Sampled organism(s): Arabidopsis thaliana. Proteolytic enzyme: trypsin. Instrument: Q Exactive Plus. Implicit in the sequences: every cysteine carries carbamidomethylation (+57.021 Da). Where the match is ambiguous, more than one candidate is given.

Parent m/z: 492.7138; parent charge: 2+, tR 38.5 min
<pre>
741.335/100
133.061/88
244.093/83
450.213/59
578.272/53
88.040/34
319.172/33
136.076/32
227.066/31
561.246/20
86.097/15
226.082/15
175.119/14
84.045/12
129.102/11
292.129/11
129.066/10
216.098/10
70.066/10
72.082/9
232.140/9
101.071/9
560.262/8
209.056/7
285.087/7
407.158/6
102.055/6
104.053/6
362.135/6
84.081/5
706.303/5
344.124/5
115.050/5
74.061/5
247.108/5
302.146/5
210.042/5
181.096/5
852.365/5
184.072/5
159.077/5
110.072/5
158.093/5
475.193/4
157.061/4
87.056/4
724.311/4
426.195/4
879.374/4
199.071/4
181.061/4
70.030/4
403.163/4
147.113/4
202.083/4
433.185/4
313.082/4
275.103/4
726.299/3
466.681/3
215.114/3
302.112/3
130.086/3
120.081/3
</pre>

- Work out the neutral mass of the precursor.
  Neutral mass = 2 × (m/z − 1.00728) = 983.413 Da.

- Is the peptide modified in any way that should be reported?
  No, nothing to report.

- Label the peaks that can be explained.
  84.045 is imm Q-NH3 | 88.040 is a1 | 101.071 is imm Q | 104.053 is imm M | 136.076 is imm Y | 158.093 is y1-NH3 | 175.119 is y1 | 215.114 is y2-NH3 | 216.098 is a2 | 226.082 is b2-H2O | 227.066 is b2-NH3 | 232.140 is y2 | 244.093 is b2 | 292.129 is QY internal | 302.146 is y3-NH3 | 319.172 is y3 | 407.158 is b3 | 426.195 is y7-H2O 2+ | 433.185 is y4-NH3 | 450.213 is y4 | 560.262 is y5-H2O | 561.246 is y5-NH3 | 578.272 is y5 | 724.311 is y6-NH3 | 741.335 is y6 | 852.365 is y7-NH3

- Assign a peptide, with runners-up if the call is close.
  {"DQYQMSGR": 0.99}

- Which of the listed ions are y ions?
  y1, y2, y3, y4, y5 and y6.

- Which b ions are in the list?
  b2 and b3.